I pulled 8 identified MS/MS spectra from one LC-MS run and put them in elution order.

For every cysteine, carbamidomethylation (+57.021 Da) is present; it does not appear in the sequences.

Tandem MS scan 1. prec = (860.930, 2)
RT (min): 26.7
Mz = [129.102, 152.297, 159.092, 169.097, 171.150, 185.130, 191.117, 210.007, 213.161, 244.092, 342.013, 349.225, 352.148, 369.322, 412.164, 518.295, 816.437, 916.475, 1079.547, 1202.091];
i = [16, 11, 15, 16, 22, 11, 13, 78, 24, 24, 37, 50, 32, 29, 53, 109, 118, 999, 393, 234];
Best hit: VLENWYPTAEAGKDK (0.90)
Mods: none | Molecular formula: C78H117N19O25
What each peak is:
y1-H2O+: 129.102
immonium W: 159.092
b2+: 213.161
int(EN): 244.092
y5+: 518.295
y9+: 916.475
y10+: 1079.547

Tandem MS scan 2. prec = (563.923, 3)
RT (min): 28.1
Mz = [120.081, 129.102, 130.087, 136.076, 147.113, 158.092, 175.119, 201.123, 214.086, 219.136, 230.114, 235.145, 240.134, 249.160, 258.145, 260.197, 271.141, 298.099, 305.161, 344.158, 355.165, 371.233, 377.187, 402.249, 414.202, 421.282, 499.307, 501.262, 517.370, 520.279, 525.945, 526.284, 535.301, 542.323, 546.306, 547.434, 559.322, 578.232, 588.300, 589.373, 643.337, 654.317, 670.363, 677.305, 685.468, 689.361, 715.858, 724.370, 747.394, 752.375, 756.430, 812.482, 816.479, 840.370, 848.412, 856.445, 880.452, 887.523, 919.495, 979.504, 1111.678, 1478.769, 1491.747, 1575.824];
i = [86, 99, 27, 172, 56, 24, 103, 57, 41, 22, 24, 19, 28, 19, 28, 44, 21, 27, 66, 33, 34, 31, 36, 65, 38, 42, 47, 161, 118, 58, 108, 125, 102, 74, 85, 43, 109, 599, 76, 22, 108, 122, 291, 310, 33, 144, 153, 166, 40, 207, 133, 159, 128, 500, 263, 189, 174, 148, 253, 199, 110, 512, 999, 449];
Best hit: YSNSDGIIYVGCGER (0.90)
Mods: only the fixed ones | Molecular formula: C71H108N20O26S
What each peak is:
immonium Y: 136.076
y1-NH3+: 158.092
y1+: 175.119
y3-NH3+: 344.158
y5+: 578.232
y12-H2O++: 654.317
y6+: 677.305
y7+: 840.370

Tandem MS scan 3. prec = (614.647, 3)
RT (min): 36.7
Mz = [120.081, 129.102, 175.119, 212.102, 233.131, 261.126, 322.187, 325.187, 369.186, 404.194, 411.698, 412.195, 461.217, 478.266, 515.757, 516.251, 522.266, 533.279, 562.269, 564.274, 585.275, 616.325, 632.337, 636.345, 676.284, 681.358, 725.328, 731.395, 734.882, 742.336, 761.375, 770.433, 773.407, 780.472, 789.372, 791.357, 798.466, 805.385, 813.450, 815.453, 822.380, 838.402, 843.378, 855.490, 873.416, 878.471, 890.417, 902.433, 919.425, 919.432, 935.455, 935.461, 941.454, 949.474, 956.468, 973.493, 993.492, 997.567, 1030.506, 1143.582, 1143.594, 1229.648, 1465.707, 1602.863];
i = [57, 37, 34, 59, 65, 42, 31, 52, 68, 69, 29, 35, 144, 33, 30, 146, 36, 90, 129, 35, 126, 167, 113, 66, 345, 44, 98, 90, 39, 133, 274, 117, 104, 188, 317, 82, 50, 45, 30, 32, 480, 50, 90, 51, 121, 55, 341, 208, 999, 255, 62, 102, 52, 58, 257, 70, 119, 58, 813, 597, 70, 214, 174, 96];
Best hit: M(ox)LNPNIIGAEHYNIAR (0.99)
Mods: oxidation on M1 | Molecular formula: C80H128N24O24S
What each peak is:
y1+: 175.119
a2+: 233.131
b2+: 261.126
int(LNP): 325.187
y9++: 515.757
b5-CH4SO+: 522.266
y5+: 636.345
y6+: 773.407
y8-NH3+: 956.468
y8+: 973.493
y9+: 1030.506
y10+: 1143.594
b13-H2O+: 1465.707

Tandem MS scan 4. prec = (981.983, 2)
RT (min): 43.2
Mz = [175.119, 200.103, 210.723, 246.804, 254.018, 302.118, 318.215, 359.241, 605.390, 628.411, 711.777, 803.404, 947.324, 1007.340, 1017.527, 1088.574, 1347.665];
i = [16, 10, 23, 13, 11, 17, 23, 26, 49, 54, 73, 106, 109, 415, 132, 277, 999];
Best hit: GETQSICVATLGSANDALR (0.90)
Mods: only the fixed ones | Molecular formula: C79H135N25O31S
What each peak is:
y1+: 175.119
y3+: 359.241
y8+: 803.404
y10+: 1017.527
y11+: 1088.574
y13+: 1347.665

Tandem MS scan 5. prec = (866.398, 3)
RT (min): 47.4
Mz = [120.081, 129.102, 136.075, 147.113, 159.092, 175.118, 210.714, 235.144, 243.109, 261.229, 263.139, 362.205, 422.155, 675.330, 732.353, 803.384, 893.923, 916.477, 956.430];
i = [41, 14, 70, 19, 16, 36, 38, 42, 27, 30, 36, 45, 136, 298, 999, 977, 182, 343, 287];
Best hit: YVQDNYTAYAGNSSFLAGPTDNTK (0.90)
Mods: none | Molecular formula: C114H165N29O41
What each peak is:
immonium F: 120.081
y1-H2O+: 129.102
immonium Y: 136.075
y1+: 147.113
a2+: 235.144
int(AGN): 243.109
b2+: 263.139
y3+: 362.205
y6+: 675.330
y7+: 732.353
y8+: 803.384
y9+: 916.477

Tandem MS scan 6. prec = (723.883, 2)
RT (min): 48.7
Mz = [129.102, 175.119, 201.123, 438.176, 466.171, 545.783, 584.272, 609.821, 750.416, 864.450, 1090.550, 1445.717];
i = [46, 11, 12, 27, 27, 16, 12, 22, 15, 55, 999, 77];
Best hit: DLKPENFLLSDR (0.90)
Mods: none | Molecular formula: C64H103N17O21
What each peak is:
y1+: 175.119
a2+: 201.123
y9++: 545.783
y10++: 609.821
y6+: 750.416
y7+: 864.450
y9+: 1090.550

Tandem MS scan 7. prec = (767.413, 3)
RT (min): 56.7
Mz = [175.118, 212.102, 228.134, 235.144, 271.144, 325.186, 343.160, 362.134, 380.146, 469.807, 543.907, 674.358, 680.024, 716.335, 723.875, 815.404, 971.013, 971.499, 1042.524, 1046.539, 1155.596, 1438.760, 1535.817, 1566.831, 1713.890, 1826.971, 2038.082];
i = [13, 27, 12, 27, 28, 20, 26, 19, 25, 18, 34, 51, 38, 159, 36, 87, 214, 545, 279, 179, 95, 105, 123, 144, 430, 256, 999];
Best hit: YVPNIFQQRPTPSNVEAAIR (0.90)
Mods: none | Molecular formula: C103H162N30O30
What each peak is:
y1+: 175.118
int(PN): 212.102
int(NI): 228.134
a2+: 235.144
int(PNI): 325.186
int(NVE): 343.160
y17++: 971.013
b17++: 971.499
y13+: 1438.760
y14+: 1566.831
y15+: 1713.890
y16+: 1826.971
y18+: 2038.082

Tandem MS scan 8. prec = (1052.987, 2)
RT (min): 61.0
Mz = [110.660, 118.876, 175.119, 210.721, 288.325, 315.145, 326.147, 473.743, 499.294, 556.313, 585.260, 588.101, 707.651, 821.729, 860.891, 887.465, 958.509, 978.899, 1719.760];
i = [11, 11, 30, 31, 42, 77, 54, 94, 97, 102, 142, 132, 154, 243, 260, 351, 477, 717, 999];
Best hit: AWGAPGGNCFEAGPFSPVQR (0.90)
Mods: only the fixed ones | Molecular formula: C94H133N27O27S
What each peak is:
y1+: 175.119
b3+: 315.145
int(PGGN): 326.147
y4+: 499.294
y8+: 887.465
y9+: 958.509
y16+: 1719.760

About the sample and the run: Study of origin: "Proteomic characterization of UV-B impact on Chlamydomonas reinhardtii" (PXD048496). Derived from Chlamydomonas reinhardtii. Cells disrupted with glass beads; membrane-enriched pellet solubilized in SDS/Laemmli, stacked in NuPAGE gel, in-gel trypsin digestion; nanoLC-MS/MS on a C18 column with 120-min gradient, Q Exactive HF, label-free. Sample conditions: material: cells, membrane-enriched pellet; treatment: control (UV-B blocked); time: 16 h; medium: High Salt Medium. The digest was prepared with trypsin. Run on Q Exactive HF.